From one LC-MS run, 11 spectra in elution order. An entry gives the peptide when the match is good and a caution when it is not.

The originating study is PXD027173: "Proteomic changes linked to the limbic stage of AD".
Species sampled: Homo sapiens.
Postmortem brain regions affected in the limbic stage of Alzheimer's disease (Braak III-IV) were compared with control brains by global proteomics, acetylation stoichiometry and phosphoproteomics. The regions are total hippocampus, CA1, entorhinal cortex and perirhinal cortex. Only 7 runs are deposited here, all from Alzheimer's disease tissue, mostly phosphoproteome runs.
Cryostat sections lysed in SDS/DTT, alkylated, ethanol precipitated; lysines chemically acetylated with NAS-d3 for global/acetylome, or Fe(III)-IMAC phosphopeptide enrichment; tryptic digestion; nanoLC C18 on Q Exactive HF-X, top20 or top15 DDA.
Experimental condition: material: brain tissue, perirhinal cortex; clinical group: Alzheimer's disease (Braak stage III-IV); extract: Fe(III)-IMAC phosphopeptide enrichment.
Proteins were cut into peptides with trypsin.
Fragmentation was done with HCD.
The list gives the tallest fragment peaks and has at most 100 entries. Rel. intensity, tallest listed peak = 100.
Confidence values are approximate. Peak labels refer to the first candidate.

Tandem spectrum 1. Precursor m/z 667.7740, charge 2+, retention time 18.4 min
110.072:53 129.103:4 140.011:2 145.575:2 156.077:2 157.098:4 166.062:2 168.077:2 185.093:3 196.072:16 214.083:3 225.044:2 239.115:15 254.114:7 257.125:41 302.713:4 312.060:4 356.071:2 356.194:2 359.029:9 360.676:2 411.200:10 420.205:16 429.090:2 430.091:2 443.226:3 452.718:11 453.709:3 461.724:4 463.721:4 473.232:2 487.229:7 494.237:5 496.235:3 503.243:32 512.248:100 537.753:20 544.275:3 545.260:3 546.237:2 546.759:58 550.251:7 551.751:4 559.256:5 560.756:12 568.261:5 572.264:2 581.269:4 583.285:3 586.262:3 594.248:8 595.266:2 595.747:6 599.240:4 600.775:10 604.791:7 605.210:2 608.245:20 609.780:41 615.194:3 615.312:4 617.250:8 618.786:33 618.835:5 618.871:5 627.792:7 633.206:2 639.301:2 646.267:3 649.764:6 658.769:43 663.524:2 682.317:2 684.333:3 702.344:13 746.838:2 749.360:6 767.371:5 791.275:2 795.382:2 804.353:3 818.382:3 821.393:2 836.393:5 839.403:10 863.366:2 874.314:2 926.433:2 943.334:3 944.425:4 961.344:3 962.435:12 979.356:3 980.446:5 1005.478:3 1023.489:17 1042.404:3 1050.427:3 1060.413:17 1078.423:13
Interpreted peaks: immonium H = 110.072, int. PS-CO = 157.098, int. PS = 185.093, b3-H3PO4 = 214.083, y2-H2O = 239.115, y2 = 257.125, b3 = 312.060, y3 = 356.194, y8-H2O++ = 411.200, y8++ = 420.205, y4 = 443.226, y9++ = 463.721, y10-H2O++ = 503.243, y10++ = 512.248, y5 = 544.275, y11-H3PO4++ = 546.759, b12-H3PO4++ = 559.256, int. PSHSAT = 581.269, y11++ = 595.747, b12-H2O++ = 599.240, a6 = 605.210, b12++ = 608.245, b6-H2O = 615.194, y6 = 615.312, prec-H3PO4++ = 618.786, b6 = 633.206, prec-H2O++ = 658.769, y7-H2O = 684.333, y7 = 702.344, b8 = 791.275, y8-H2O = 821.393, y8 = 839.403, b9-H2O = 874.314, y9 = 926.433, b10-H2O = 961.344, b10 = 979.356, b11-H3PO4 = 980.446, y10-H2O = 1005.478, y10 = 1023.489, a11 = 1050.427, b11-H2O = 1060.413, b11 = 1078.423
Sequences that fit:
1) GSS[Phospho]PSHSATSVHT, 0.99
PTMs: phosphorylation on S3 | Calculated mass: 1333.5300 Da | Explained intensity: 65% | Protein: Phosphatidylinositol-3-phosphate phosphatase MTMR1 (MTMR1, Q13613)

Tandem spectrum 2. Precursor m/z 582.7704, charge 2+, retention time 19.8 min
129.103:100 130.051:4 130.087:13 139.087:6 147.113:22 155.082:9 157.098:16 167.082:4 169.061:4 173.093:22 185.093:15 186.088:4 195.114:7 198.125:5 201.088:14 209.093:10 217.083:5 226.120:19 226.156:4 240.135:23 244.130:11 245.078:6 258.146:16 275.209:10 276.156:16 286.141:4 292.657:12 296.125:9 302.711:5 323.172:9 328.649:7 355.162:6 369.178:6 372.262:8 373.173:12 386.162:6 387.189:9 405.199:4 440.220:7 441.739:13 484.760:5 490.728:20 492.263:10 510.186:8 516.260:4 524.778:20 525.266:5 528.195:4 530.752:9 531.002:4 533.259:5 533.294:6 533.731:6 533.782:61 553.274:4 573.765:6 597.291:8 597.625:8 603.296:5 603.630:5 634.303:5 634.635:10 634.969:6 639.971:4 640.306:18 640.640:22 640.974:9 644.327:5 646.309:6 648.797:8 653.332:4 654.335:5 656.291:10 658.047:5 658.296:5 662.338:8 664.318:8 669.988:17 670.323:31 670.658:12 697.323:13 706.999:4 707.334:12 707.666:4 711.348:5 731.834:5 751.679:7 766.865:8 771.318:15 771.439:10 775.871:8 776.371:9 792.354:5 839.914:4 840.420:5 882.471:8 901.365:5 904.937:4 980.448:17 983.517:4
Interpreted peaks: y1-H2O = 129.103, y1-NH3 = 130.087, y1 = 147.113, a2 = 157.098, b2-H2O = 167.082, b2 = 185.093, y2 = 275.209, b4 = 369.178, y3 = 372.262, y8-H3PO4++ = 441.739, y8++ = 490.728, prec-H3PO4++ = 533.782, y4 = 553.274, prec-H2O++ = 573.765, b8-H3PO4 = 792.354, y8-H3PO4 = 882.471, y8 = 980.448
Sequences that fit:
1) PSPSNET[Phospho]PKK, 0.98
PTMs: phosphorylation on T7 | Calculated mass: 1163.5224 Da | Explained intensity: 32% | Protein: Myristoylated alanine-rich C-kinase substrate (MARCKS, P29966)

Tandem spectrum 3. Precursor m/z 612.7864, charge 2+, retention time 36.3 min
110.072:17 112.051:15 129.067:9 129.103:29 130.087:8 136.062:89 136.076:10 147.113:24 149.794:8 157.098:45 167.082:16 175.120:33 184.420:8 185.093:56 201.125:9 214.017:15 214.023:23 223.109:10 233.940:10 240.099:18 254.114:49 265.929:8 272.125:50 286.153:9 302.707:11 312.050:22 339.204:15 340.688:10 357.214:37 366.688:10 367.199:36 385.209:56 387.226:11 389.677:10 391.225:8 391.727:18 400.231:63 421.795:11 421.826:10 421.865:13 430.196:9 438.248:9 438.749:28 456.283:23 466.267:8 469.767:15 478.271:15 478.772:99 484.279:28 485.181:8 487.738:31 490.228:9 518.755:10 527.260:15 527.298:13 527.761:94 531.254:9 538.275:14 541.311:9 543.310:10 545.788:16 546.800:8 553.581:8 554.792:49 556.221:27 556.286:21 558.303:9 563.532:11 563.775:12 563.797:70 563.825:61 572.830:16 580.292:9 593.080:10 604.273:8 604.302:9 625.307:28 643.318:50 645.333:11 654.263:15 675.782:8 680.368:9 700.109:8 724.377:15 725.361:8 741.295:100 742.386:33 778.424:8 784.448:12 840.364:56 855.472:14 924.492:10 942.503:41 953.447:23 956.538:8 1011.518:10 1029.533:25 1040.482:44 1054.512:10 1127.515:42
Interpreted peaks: a2 = 157.098, b2-H2O = 167.082, y1 = 175.120, b2 = 185.093, int. SL = 201.125, b3-H2O = 254.114, b3 = 272.125, y2-NH3 = 286.153, a4 = 357.214, b4-H2O = 367.199, b4 = 385.209, int. SSLV = 387.226, y3 = 400.231, a5 = 456.283, b5-H2O = 466.267, b5 = 484.279, y5-H3PO4 = 556.286, prec-H3PO4++ = 563.797, prec-NH3++ = 604.273, y6-H3PO4 = 643.318, y5 = 654.263, y6 = 741.295, y7-H3PO4 = 742.386, y7 = 840.364, y8-H3PO4 = 855.472, y9-H3PO4 = 942.503, y8 = 953.447, y10-H3PO4 = 1029.533, y9 = 1040.482, y10 = 1127.515
Sequences that fit:
1) PSSLVSSS[Phospho]PQR, 0.80
2) PSSLVSS[Phospho]SPQR, 0.20
The fragments leave the site open.
Protein: TBC1 domain family member 9 (TBC1D9, Q6ZT07)

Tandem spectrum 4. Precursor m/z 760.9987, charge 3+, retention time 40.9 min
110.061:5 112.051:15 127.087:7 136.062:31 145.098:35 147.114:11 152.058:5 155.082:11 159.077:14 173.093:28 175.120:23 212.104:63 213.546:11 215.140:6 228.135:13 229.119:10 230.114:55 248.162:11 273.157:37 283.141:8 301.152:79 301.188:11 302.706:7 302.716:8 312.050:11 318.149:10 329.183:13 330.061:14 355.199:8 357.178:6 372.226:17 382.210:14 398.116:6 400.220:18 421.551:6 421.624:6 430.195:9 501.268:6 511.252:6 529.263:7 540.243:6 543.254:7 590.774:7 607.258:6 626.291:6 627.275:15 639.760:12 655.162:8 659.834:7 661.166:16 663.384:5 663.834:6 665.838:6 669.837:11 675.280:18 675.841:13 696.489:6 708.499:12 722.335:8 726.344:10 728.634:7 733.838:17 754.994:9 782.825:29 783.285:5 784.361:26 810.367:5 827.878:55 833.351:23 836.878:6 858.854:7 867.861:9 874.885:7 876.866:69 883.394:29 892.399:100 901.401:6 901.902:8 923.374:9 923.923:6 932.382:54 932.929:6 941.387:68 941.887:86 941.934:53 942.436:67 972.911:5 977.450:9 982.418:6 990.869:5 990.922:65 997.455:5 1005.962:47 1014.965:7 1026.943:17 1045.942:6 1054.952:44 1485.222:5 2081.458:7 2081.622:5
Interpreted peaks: a2 = 145.098, b2-H2O = 155.082, int. TG = 159.077, b2 = 173.093, y1 = 175.120, b3-H2O = 212.104, int. GAV = 228.135, int. VE = 229.119, b3 = 230.114, a4 = 273.157, b4-H2O = 283.141, b4 = 301.152, int. TGAV = 329.183, int. GAVE = 357.178, a5 = 372.226, b5-H2O = 382.210, b5 = 400.220, a6 = 501.268, b6-H2O = 511.252, b6 = 529.263, y4 = 540.243, y11-H3PO4++ = 590.774, y12-H3PO4++ = 626.291, y5 = 627.275, y11++ = 639.760, y12++ = 675.280, y6 = 726.344, y14-H3PO4++ = 733.838, prec-H2O+++ = 754.994, y14++ = 782.825, y15-H3PO4++ = 784.361, y16-H3PO4++ = 827.878, y15++ = 833.351, y16-H2O++ = 867.861, y16++ = 876.866, y17-H3PO4++ = 892.399, y17-H2O++ = 932.382, y17++ = 941.387, y17++ M+1 = 941.887, y18-H3PO4++ = 941.934, y18-H3PO4++ M+1 = 942.436, y19-H3PO4++ = 977.450, y18-NH3++ = 982.418, y18++ = 990.922, y20-H3PO4++ = 1005.962, y20-H2O++ = 1045.942, y20++ = 1054.952
Sequences that fit:
1) ATGAVESTSQAGDRGS[Phospho]VSSYDR, 0.99
PTMs: phosphorylation on S16 | Calculated mass: 2279.9656 Da | Explained intensity: 75% | Protein: Protein kinase C and casein kinase substrate in neurons protein 1 (PACSIN1, Q9BY11)

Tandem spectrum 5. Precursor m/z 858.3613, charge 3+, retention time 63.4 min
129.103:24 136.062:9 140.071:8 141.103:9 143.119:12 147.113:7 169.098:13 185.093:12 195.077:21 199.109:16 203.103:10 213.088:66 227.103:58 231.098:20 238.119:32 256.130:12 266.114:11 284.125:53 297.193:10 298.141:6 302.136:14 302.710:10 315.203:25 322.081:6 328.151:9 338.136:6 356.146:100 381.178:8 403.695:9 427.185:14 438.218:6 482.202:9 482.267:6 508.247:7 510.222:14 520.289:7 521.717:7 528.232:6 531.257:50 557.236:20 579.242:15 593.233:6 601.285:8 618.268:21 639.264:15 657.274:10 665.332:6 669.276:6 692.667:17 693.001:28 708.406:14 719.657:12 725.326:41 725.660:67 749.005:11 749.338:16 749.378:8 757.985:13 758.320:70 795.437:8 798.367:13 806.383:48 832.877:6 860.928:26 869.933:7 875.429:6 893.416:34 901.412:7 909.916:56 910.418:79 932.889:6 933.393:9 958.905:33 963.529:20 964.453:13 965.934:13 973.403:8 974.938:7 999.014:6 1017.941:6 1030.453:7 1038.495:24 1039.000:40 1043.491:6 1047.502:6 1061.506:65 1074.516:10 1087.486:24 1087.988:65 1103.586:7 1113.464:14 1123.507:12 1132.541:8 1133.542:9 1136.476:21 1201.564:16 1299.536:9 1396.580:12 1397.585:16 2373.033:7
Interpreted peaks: y1-H2O = 129.103, y1 = 147.113, a2 = 203.103, b2-H2O = 213.088, b2 = 231.098, int. PAS-H2O = 238.119, int. PAS = 256.130, b3-H2O = 284.125, y3-H2O = 297.193, int. APE = 298.141, b3 = 302.136, y3 = 315.203, int. PGS[Phospho] = 322.081, int. PEE-H2O = 338.136, int. PEE = 356.146, b4-H2O = 381.178, y7++ = 403.695, int. APEE = 427.185, y4 = 482.202, y10-H3PO4++ = 482.267, b5-H2O = 510.222, b5 = 528.232, y10++ = 531.257, y5-NH3 = 593.233, y12-H3PO4++ = 601.285, int. PGS[Phospho]PAK = 618.268, b6-H2O = 639.264, b6 = 657.274, y13-H3PO4++ = 665.332, y7-H3PO4 = 708.406, y15-H3PO4++ = 749.378, y21+++ = 757.985, y8-H3PO4 = 795.437, y15++ = 798.367, y7 = 806.383, y16-H3PO4++ = 832.877, y8 = 893.416, y18-H3PO4++ = 909.916, y18-H3PO4++ M+1 = 910.418, y18++ = 958.905, y10-H3PO4 = 963.529, y9 = 964.453, b19-H2O++ = 973.403, y10-H2O = 1043.491, y10 = 1061.506, y21-H3PO4++ = 1087.486, y11 = 1132.541, y11 M+1 = 1133.542, y21++ = 1136.476, y12-H3PO4 = 1201.564, y12 = 1299.536
Sequences that fit:
1) ETAPEEPGS[Phospho]PAKS[Phospho]APASPVQS[Phospho]PAK, 0.99
PTMs: phosphorylation on S9, phosphorylation on S13 and phosphorylation on S21 | Calculated mass: 2572.0537 Da | Explained intensity: 57% | Protein: Beta-adducin (ADD2, P35612)

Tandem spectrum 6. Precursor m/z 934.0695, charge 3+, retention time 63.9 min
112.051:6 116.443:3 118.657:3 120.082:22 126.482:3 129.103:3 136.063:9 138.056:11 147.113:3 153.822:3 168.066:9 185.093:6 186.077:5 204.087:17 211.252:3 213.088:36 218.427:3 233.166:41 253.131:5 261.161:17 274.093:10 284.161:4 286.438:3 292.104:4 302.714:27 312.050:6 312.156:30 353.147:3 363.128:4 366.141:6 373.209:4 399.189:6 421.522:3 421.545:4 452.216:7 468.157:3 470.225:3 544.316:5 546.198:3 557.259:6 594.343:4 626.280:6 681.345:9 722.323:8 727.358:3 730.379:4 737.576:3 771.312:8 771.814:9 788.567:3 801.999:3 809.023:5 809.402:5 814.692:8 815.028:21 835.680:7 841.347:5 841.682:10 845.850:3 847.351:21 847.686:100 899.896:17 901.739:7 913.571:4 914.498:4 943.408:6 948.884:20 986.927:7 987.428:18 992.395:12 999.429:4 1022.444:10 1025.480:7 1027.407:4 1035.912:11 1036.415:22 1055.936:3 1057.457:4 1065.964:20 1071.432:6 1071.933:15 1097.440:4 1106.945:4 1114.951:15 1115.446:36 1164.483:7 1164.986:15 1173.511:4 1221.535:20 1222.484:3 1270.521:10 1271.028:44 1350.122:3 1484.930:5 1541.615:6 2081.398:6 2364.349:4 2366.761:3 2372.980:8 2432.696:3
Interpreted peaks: immonium F = 120.082, a2 = 233.166, y2 = 253.131, b2 = 261.161, int. PDV = 312.156, int. PDVS = 399.189, int. PDVSA = 470.225, int. PDVSAS = 557.259, y7 = 681.345, y15-H3PO4++ = 722.323, b7 = 730.379, y15++ = 771.312, y15++ M+1 = 771.814, y9 = 809.402, y25+++ = 847.351, y18-H3PO4++ = 899.896, y19-H3PO4++ = 943.408, y18++ = 948.884, y20-H3PO4++ = 986.927, y19++ = 992.395, y21-H3PO4++ = 1022.444, y11 = 1025.480, y20-NH3++ = 1027.407, y20++ = 1035.912, y20++ M+1 = 1036.415, y22-H3PO4++ = 1065.964, y21++ = 1071.432, y22++ = 1114.951, y22++ M+1 = 1115.446, y23++ = 1164.483, y23++ M+1 = 1164.986, y25-H3PO4++ = 1221.535, y25++ = 1270.521, y15 = 1541.615
Sequences that fit:
1) FLPDVSASSPEEPHS[Phospho]DSEGAGSGARPH, 0.90
PTMs: phosphorylation on S15 | Calculated mass: 2799.1773 Da | Explained intensity: 44% | Protein: Reticulophagy regulator 2 (RETREG2, Q8NC44)

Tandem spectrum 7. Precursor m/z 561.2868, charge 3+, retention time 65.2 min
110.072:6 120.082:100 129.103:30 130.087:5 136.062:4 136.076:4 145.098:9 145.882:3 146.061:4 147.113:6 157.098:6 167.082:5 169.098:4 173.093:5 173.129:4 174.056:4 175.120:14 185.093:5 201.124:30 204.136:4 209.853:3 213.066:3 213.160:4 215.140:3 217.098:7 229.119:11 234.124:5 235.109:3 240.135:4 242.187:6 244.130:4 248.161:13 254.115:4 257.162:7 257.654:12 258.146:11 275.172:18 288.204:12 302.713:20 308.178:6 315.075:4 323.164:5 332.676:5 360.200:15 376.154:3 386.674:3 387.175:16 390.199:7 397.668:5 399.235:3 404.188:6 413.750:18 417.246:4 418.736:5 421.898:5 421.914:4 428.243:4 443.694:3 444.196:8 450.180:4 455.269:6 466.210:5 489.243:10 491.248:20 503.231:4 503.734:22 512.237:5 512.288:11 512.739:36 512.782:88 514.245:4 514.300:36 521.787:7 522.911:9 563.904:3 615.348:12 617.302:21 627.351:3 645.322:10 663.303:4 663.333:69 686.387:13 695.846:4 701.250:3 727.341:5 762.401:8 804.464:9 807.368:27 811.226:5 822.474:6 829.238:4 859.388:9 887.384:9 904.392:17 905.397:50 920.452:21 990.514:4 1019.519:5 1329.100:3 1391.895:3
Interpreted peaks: y1-H2O = 129.103, y1-NH3 = 130.087, y1 = 147.113, b2 = 242.187, y2-H2O = 257.162, y2-NH3 = 258.146, y2 = 275.172, y6-H2O++ = 323.164, y3 = 390.199, b7++ = 404.188, y4 = 491.248, y6-H2O = 645.322, y6 = 663.333, y7 = 762.401, b7 = 807.368, b8-H3PO4 = 822.474, b8 = 920.452, y9 = 990.514, b9 = 1019.519
Sequences that fit:
1) LKSS[Phospho]PVDLVTATDQK, 0.70
2) LKS[Phospho]SPVDLVTATDQK, 0.30
The fragments leave the site open.
Protein: Inositol monophosphatase 1 (IMPA1, P29218)

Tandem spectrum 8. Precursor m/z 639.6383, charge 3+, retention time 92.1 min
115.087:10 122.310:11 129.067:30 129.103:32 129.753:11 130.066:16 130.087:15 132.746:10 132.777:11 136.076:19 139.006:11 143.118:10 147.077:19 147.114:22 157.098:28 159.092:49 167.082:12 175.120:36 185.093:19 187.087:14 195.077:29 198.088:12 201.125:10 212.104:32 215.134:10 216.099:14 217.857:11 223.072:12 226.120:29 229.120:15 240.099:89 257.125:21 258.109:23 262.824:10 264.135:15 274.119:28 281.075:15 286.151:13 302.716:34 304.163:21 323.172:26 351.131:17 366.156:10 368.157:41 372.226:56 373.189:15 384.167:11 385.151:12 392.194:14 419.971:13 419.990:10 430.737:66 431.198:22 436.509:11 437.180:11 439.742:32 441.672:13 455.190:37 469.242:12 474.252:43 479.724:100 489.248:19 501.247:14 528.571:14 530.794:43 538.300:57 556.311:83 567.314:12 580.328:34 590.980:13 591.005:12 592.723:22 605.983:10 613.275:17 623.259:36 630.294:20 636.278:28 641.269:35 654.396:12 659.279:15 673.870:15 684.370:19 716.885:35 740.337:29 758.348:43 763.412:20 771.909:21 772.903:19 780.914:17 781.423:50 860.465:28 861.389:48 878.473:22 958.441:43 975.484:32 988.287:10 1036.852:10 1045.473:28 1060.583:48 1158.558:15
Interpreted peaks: y1-H2O = 129.103, y1-NH3 = 130.087, y1 = 147.114, int. SP-CO = 157.098, immonium W = 159.092, int. SP-H2O = 167.082, int. SP = 185.093, int. QS-H2O = 198.088, int. IS = 201.125, int. QS = 216.099, int. PQ = 226.120, b2-H2O = 240.099, int. QQ = 257.125, b2 = 258.109, int. SW = 274.119, int. PPQ = 323.172, b3-H2O = 368.157, y3 = 372.226, int. SWV = 373.189, y8-H3PO4++ = 430.737, y7++ = 431.198, b4-H2O = 455.190, y9-H3PO4++ = 474.252, y8++ = 479.724, int. QSWV = 501.247, y10-H3PO4++ = 530.794, y5-H3PO4 = 538.300, y11-H3PO4++ = 580.328, y5 = 636.278, b5-H2O = 641.269, b5 = 659.279, y13-H3PO4++ = 716.885, b6-H2O = 740.337, b6 = 758.348, y7-H3PO4 = 763.412, y14-H3PO4++ = 780.914, y14-H3PO4++ M+1 = 781.423, y8-H3PO4 = 860.465, y7 = 861.389, y8 = 958.441, y9 = 1045.473, y10-H3PO4 = 1060.583, y10 = 1158.558
Sequences that fit:
1) EQQSWVISPPQPS[Phospho]PQK with an M+1 precursor, 0.98
PTMs: phosphorylation on S13 | Calculated mass: 1914.8877 Da | Explained intensity: 59% | Protein: Calmodulin-regulated spectrin-associated protein 2 (CAMSAP2, Q08AD1)

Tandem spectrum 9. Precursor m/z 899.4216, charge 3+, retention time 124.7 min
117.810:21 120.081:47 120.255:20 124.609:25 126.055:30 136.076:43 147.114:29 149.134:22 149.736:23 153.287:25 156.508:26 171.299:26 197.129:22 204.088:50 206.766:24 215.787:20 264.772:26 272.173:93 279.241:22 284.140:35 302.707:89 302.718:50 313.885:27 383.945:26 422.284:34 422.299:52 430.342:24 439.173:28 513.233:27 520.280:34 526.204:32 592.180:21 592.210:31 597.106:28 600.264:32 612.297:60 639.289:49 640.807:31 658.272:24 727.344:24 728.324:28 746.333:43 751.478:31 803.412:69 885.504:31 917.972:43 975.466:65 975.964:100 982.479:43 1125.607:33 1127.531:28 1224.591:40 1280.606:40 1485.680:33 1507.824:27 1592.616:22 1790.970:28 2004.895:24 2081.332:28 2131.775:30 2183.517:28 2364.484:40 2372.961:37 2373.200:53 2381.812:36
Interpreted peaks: immonium F = 120.081, y2 = 272.173, y3 = 439.173, b5-H2O = 513.233, y4 = 526.204, b6-H2O = 600.264, y11++ = 612.297, y5 = 639.289, y12++ = 640.807, b7-H2O = 728.324, b7 = 746.333, y18++ = 975.466, y18++ M+1 = 975.964, y8 = 982.479, y11-H3PO4 = 1125.607, y12 = 1280.606
Sequences that fit:
1) ATQTESQPWIGSEGPSGPFVLSS[Phospho]PR with an M+1 precursor, 0.90
PTMs: phosphorylation on S23 | Calculated mass: 2694.2327 Da | Explained intensity: 32% | Protein: RAS guanyl-releasing protein 1 (RASGRP1, O95267)

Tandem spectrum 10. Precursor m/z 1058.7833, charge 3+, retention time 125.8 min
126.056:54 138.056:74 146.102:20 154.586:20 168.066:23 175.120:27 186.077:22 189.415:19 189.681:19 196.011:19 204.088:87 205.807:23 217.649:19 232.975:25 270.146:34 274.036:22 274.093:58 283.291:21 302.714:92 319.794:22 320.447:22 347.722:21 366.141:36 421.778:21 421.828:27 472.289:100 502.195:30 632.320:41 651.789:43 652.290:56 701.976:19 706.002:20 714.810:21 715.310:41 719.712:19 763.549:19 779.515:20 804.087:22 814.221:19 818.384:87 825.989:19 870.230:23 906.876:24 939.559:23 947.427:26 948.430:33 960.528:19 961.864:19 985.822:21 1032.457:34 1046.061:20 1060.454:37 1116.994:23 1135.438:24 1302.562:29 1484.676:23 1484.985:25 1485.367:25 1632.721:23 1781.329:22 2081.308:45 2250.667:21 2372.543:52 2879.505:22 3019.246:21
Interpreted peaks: y1 = 175.120, b3-H2O = 270.146, y4 = 472.289, y5 = 632.320, y11++ = 651.789, y11++ M+1 = 652.290, y7 = 818.384, y15++ = 906.876, y8 = 947.427, y8 M+1 = 948.430, y11 = 1302.562
Sequences that fit:
1) ISSESFSSLGSDYLETS[Phospho]PEEEGEC[Carbamidomethyl]PLSR with an M+2 precursor, 0.25
2) ISS[Phospho]ESFSSLGSDYLETSPEEEGEC[Carbamidomethyl]PLSR with an M+2 precursor, 0.15
3) IS[Phospho]SESFSSLGSDYLETSPEEEGEC[Carbamidomethyl]PLSR with an M+2 precursor, 0.10
4) ISSES[Phospho]FSSLGSDYLETSPEEEGEC[Carbamidomethyl]PLSR with an M+2 precursor, 0.10
The fragments leave the site open.

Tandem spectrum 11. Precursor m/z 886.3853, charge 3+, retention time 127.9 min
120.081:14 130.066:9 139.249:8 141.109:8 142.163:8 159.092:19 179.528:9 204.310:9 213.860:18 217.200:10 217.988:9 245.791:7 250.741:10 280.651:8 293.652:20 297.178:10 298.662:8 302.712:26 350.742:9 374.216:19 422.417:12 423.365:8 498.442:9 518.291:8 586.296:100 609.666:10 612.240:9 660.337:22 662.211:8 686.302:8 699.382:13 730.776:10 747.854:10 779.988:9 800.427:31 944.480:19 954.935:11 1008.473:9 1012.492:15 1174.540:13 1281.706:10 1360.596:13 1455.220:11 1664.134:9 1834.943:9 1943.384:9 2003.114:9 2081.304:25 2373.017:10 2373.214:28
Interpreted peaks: immonium W = 159.092, y5++ = 293.652, y3 = 374.216, y5 = 586.296, b6 = 660.337, y6 = 699.382, y7 = 800.427, y9 = 944.480, b9-H3PO4 = 1012.492, y11 = 1174.540, y13 = 1360.596
Sequences that fit:
1) TPLYGQPS[Phospho]WWGEDDGSTLPDAQR with an M+1 precursor, 0.65
2) T[Phospho]PLYGQPSWWGEDDGSTLPDAQR with an M+1 precursor, 0.25
The fragments leave the site open.
Protein: Centrosomal protein of 170 kDa protein B (CEP170B, Q9Y4F5)